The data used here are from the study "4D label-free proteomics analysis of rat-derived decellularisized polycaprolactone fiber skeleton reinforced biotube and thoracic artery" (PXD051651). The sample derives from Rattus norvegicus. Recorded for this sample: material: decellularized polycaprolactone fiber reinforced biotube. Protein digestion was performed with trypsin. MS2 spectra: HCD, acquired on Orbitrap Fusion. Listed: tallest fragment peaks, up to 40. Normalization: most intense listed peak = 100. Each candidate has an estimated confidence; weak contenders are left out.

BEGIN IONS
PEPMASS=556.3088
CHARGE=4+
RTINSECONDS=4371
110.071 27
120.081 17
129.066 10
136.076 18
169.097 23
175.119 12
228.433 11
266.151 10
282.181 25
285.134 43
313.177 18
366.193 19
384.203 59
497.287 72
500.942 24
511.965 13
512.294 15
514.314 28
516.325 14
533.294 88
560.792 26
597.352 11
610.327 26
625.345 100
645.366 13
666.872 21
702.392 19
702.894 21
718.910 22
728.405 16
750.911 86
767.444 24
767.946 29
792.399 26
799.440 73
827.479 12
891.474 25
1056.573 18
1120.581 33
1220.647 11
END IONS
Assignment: HFVLQPPAIVTQVM[Oxidation]EVNKR, confident
PTMs: oxidation on M14
Elemental formula: C100H164N28O27S
Calculated mass: 2221.2041 Da
Precursor error: +0.9 ppm
Cleavages seen: 14 of 18
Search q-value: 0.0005
Observed mass: 2221.206 Da
Fragment matches:
  110.071 Imm-H
  120.081 Imm-F
  169.097 int. PA
  175.119 y1+
  266.151 int. PPA
  282.181 int. PAI
  285.134 b2+
  313.177 b5++
  366.193 b3-H2O+
  384.203 b3+
  497.287 b4+
  500.942 y13+++
  516.325 y4+
  533.294 y14+++
  560.792 y9++
  597.352 a5+
  610.327 y10++
  625.345 b5+
  645.366 y5+
  666.872 y11++
  702.392 y12++
  702.894 y12++ isotope
  718.910 y13-CH4SO++
  728.405 y6-CH4SO+
  750.911 y13++
  767.444 y14-CH4SO++
  767.946 y14-CH4SO++ isotope
  792.399 y6+
  799.440 y14++
  891.474 y7+
  1056.573 y9-CH4SO+
  1120.581 y9+